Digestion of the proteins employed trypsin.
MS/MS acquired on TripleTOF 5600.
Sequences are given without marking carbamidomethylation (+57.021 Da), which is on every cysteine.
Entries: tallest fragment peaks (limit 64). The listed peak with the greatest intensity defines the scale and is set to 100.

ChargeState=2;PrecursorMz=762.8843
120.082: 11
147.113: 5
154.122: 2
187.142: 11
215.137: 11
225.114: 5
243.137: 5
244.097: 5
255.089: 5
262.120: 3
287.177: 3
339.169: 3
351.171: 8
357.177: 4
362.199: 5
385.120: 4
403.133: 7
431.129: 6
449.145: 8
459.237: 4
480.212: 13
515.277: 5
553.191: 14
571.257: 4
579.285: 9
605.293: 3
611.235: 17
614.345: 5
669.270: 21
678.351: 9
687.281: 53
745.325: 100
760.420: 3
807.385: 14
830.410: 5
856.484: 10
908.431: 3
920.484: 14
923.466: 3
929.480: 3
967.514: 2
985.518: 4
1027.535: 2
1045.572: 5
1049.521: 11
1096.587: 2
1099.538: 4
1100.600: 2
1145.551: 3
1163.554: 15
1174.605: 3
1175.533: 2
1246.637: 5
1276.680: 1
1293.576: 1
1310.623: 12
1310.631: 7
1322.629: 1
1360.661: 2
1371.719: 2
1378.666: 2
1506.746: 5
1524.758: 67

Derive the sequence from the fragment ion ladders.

Given a precursor m/z of 762.8843 and a charge of 2+, the neutral mass equals 1523.754 Da.

Reading the y ions from the C-terminus, with water plus a proton (19.018) as the start:
y1 147.113: +128.095 = K
y3 351.171: +204.058 = a gap (could be G + M(+15.99), in either order)
y4 480.212: +129.041 = E
y5 579.285: +99.073 = V
y6 678.351: +99.066 = V
y7 807.385: +129.034 = E
y8 920.484: +113.099 = L/I
y9 1049.521: +129.037 = E
y10 1163.554: +114.033 = N
y11 1310.631: +147.077 = F
How far from the last y ion to MH+? 214.13 = a gap (could be L/I + T, in either order)

Reading from the N-terminal end, the b series starts at a proton (1.007):
b2 215.137: +214.130 = a gap (could be L/I + T, in either order)
b(n) 605.293: +390.156 = a gap (residues unknown)
b(n) 1045.572: +440.279 = a gap (residues unknown)
b(n) 1174.605: +129.033 = E
b(n) 1378.666: +204.061 = a gap (could be G + M(+15.99), in either order)
MH+ less water exceeds the last b ion by 128.08, corresponding to K

So far the sequence reads [214.130]FNELEVVE[204.061]K, with masses in place of the unread parts. Leu and Ile weigh the same, so both are written L.

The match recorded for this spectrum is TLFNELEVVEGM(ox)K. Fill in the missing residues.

- TL: calculated 214.132, observed 214.130
- GM(ox): calculated 204.057, observed 204.061
Whole peptide: calculated 1523.754 Da, measured 1523.754.

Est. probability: 99%
What each peak is: y1 (147.113) | y3 (351.171) | y4 (480.212) | y5 (579.285) | y6 (678.351) | y7 (807.385) | y8 (920.484) | y9 (1049.521) | y10 (1163.554) | y11 (1310.631) | b2 (215.137) | b5 (605.293) | b9 (1045.572) | b10 (1174.605) | b12 (1378.666) | y8-CH4SO (856.484) | y9-CH4SO (985.518) | y10-H2O (1145.551) | y11-CH4SO (1246.637) | b8-NH3 (929.480) | b9-H2O (1027.535) | b12-H2O (1360.661) | a2 (187.142) | prec (1524.758) | NEL-H2O internal (339.169) | NEL internal (357.177) | immonium F (120.082)